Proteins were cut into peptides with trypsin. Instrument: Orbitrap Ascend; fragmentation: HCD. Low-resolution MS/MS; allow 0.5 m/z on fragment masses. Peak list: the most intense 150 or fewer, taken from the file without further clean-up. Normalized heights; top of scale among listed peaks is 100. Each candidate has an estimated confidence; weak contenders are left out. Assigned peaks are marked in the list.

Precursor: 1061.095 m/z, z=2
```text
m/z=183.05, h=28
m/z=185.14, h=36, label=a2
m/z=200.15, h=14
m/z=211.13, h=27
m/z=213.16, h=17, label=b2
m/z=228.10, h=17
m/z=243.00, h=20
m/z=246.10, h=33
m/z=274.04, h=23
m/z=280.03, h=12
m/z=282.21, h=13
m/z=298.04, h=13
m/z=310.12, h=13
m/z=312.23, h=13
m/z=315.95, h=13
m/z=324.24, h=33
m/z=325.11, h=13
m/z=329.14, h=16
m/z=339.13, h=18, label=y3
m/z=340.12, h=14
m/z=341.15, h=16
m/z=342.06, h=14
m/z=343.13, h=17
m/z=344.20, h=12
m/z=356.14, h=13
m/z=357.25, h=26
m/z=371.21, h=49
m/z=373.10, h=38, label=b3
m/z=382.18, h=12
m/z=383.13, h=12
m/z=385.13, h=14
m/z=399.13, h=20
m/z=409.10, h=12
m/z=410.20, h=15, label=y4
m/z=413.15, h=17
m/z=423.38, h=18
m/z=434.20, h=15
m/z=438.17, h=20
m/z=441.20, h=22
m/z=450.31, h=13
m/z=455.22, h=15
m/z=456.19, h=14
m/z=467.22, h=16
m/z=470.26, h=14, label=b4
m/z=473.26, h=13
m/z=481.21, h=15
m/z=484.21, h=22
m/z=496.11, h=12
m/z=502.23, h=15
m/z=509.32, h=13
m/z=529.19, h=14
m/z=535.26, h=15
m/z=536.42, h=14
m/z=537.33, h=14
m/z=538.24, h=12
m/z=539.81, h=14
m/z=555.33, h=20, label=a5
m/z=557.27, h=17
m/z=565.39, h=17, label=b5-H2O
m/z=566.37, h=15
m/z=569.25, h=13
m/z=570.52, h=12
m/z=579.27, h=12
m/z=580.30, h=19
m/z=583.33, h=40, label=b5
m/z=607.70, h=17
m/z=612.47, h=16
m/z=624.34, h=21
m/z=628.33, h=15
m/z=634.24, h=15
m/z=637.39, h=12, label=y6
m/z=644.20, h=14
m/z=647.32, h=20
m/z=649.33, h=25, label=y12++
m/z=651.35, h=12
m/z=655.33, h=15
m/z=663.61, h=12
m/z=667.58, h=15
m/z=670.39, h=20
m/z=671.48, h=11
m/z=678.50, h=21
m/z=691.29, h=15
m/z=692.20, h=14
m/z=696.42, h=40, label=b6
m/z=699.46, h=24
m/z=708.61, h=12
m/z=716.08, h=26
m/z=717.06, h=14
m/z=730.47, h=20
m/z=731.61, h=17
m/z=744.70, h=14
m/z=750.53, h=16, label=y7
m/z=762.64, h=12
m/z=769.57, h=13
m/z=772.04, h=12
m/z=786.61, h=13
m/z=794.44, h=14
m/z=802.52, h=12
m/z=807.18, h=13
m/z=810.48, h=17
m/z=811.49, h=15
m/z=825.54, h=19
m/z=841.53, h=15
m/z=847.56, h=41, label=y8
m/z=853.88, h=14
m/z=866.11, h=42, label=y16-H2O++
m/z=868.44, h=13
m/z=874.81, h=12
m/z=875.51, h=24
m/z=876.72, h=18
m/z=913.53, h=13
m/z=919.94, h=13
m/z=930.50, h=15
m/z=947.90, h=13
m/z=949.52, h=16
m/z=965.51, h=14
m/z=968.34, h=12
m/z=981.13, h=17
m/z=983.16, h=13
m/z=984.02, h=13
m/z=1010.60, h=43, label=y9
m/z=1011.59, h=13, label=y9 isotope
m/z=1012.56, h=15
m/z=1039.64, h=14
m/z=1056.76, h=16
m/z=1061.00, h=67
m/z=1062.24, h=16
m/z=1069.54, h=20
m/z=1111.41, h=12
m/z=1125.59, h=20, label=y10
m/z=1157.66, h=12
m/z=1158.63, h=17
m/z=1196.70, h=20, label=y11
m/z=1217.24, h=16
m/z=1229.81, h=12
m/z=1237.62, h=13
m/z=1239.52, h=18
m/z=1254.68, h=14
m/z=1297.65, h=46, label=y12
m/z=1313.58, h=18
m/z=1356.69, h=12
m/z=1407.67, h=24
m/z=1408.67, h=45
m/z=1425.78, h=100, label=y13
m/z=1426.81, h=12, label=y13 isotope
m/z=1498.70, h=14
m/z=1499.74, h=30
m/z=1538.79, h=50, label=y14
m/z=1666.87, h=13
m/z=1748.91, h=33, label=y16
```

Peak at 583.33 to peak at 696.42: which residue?
Measured gap 113.09 versus residue mass 113.08: a match to leucine or isoleucine (L/I).

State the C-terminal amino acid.
That is lysine (K).

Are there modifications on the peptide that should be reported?
Yes - carbamidomethylation on C3 and a heavy SILAC label on K19.

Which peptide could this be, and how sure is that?
1. VLC(cam)PIIQTADYPINLAAIK(+8) (confidence 0.99)

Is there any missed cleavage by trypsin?
The peptide contains none.

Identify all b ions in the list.
b2, b3, b4, b5 and b6.